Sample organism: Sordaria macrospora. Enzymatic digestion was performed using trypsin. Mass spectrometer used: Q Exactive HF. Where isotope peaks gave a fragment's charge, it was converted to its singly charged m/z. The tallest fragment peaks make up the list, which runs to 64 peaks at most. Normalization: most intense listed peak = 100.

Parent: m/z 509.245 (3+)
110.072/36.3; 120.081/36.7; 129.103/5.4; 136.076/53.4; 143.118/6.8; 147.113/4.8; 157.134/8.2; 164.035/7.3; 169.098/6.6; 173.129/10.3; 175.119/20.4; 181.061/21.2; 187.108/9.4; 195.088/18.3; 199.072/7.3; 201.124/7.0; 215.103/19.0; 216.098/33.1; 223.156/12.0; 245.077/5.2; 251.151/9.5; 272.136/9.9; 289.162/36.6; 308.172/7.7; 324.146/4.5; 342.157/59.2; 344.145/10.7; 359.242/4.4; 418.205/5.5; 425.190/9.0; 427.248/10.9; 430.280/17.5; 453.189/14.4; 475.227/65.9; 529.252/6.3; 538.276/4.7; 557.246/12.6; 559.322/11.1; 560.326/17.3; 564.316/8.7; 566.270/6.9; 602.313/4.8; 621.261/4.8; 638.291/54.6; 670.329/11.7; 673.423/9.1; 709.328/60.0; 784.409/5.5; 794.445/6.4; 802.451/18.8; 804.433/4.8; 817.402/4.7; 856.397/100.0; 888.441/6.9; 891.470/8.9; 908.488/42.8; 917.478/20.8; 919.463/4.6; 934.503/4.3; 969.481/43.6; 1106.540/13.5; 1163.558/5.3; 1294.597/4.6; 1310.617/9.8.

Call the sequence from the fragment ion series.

The precursor at m/z 509.245 with charge 3+ has a neutral mass of 1524.713 Da.

y series, reading in from the C-terminus, initial value water plus a proton (19.018):
y1 175.119: +156.101 = R
y2 289.162: +114.043 = N
y3 418.205: +129.043 = E
y4 475.227: +57.022 = G
y5 638.291: +163.064 = Y
y6 709.328: +71.037 = A
y7 856.397: +147.069 = F
y8 969.481: +113.084 = L/I
y9 1106.540: +137.059 = H
y10 1163.558: +57.018 = G
Going from the last y ion to the whole peptide (MH+): 362.16 = a gap that this step does not resolve

b ladder, starting at 1.007 for a proton, read from the N-terminus:
b2 216.098: +215.091 = a mass that would fit N + T, or Q + S
b? 557.246: +341.148 = a gap that this step does not resolve
b? 670.329: +113.083 = L/I
b? 817.402: +147.073 = F
b? 888.441: +71.039 = A

Between the cleavages of b 216.098 and y 1163.558, by the precursor mass: 147.07 = F

Sequence with mass gaps: [215.091 Da]FGHLFAYGENR. L is written for L/I.

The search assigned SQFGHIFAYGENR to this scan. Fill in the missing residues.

215.091 Da is SQ, whose residues add up to 215.091.
Calculated mass 1524.711 Da; observed 1524.713 Da.

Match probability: 0.99
Marked peaks: {"175.119": "y1", "289.162": "y2", "418.205": "y3", "475.227": "y4", "638.291": "y5", "709.328": "y6", "856.397": "y7", "969.481": "y8", "1106.540": "y9", "1163.558": "y10", "216.098": "b2", "557.246": "b5", "670.329": "b6", "817.402": "b7", "888.441": "b8", "272.136": "y2-NH3", "621.261": "y5-NH3", "199.072": "b2-NH3", "529.252": "a5", "195.088": "int(GH)", "223.156": "int(HI-CO)", "251.151": "int(HI)", "308.172": "int(GHI)", "342.157": "int(FGH)", "110.072": "immonium H", "120.081": "immonium F", "136.076": "immonium Y"}